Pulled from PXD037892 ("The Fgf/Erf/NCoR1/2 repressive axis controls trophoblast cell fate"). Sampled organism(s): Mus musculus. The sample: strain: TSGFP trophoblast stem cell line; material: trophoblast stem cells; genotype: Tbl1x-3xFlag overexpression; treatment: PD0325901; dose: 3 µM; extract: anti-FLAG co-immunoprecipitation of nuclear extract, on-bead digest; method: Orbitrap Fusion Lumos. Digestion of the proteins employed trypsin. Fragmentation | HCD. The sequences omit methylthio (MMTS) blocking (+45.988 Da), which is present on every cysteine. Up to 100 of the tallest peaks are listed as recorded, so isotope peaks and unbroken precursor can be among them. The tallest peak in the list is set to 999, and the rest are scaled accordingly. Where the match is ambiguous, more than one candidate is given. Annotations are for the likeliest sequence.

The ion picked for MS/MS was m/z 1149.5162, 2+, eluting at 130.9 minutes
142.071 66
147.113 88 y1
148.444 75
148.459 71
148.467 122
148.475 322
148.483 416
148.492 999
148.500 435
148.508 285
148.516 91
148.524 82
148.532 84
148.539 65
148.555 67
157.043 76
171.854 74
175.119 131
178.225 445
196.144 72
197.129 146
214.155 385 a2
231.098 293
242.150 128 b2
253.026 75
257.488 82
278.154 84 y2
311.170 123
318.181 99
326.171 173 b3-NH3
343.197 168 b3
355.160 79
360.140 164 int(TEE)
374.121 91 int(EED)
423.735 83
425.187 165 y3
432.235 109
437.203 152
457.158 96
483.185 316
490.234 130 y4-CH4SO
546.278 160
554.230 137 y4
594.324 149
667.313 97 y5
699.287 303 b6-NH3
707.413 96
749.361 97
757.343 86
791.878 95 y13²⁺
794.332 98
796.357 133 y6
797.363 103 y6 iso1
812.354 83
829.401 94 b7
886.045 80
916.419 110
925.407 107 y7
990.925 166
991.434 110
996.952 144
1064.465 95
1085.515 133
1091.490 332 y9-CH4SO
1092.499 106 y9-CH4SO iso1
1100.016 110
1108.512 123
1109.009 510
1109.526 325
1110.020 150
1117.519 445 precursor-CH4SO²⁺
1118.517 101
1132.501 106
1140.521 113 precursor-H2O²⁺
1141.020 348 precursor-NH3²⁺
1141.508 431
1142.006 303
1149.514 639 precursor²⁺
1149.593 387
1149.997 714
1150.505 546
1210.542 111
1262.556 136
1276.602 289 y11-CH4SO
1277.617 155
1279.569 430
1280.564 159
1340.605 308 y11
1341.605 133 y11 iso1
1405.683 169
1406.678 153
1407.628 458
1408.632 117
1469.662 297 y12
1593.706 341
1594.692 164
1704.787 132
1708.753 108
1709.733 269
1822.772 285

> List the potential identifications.
1. QITEEDLEGKTEEEIEM[Oxidation]MK (prob. 95%)

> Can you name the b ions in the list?
b2, b3 and b7.